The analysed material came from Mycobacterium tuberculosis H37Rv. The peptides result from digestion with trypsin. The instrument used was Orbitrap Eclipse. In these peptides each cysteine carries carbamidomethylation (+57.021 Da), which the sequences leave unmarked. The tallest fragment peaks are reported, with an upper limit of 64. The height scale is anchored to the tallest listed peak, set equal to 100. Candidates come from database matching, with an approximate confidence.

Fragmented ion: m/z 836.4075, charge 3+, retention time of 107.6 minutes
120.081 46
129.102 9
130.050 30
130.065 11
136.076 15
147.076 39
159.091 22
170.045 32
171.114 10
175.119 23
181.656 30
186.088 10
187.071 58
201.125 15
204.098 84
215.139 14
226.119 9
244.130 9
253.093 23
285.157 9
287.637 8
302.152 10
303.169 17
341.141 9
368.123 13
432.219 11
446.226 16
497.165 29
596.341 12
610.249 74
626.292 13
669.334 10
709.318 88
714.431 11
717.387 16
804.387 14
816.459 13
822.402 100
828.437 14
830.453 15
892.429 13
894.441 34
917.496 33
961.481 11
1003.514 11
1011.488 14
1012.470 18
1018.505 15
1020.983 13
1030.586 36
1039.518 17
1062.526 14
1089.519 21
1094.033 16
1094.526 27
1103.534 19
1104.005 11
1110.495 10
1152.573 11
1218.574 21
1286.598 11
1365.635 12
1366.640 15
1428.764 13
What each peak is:
147.08 y1
204.10 y2
303.17 y3
253.09 b2
368.12 b3
497.17 b4
610.25 b5
709.32 b6
822.40 b7
1018.51 b9
1152.57 b21(2+)
130.05 y1-17
186.09 y2-18
187.07 y2-17
285.16 y3-18
1286.60 y12-18
804.39 b7-18
1020.98 b19-17(2+)
1094.03 b20-18(2+)
1094.53 b20-17(2+)
120.08 immonium F
Best hit: DHDELVLPVGQELEHATSSFVGQ (90%)
Formula: C109H167N29O39
Calculated mass: 2506.1976 Da
Matched intensity: 52%
Bond coverage: 10 of 22
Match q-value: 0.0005
Protein match: ESX-5 secretion system protein EccE5 (eccE5, P9WJE3)
Location: 384-406
Precursor neutral mass: 2506.201 Da
Residues whose order the peaks leave open: D1-H2, P8-V9, G10-F20